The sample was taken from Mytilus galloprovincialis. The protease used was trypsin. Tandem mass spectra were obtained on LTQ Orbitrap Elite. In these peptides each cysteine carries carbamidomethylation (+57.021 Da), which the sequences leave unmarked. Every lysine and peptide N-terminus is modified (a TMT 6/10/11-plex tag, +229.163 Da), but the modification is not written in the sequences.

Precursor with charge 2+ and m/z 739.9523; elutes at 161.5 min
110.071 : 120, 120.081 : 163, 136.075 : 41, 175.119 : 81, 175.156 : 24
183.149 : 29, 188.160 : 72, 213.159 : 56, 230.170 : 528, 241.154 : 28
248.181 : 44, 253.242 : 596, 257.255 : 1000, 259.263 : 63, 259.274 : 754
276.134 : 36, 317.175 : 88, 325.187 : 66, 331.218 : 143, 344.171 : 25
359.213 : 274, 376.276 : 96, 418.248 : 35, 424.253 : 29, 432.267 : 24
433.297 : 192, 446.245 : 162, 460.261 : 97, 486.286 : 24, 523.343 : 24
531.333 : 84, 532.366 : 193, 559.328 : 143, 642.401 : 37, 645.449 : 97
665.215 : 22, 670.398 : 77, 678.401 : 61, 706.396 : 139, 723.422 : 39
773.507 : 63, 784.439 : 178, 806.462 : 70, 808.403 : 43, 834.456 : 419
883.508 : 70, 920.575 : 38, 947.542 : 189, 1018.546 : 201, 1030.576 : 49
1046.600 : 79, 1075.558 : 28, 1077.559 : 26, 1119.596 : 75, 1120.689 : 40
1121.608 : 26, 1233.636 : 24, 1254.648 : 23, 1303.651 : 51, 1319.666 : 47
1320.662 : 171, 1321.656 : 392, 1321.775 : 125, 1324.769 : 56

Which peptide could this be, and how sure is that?
ESLFQIVGK, confident, 99%

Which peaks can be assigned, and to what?
imm. F (120.081) | intact tag (230.170) | a1 (331.218) | b1 (359.213) | y1 (376.276) | a2 (418.248) | y2 (433.297) | b2 (446.245) | a3 (531.333) | y3 (532.366) | b3 (559.328) | y4 (645.449) | a4 (678.401) | b4 (706.396) | y5 (773.507) | a5 (806.462) | b5 (834.456) | y6 (920.575) | b6 (947.542) | b7 (1046.600) | y8 (1120.689)

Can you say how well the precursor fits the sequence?
The theoretical m/z is 739.9528, which gives an error of -0.7 ppm.

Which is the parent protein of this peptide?
Peptidase S54 rhomboid domain-containing protein (MGAL_10B089601, A0A8B6CKT6), residues 59 to 67.

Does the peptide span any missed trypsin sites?
Missed cleavages: none.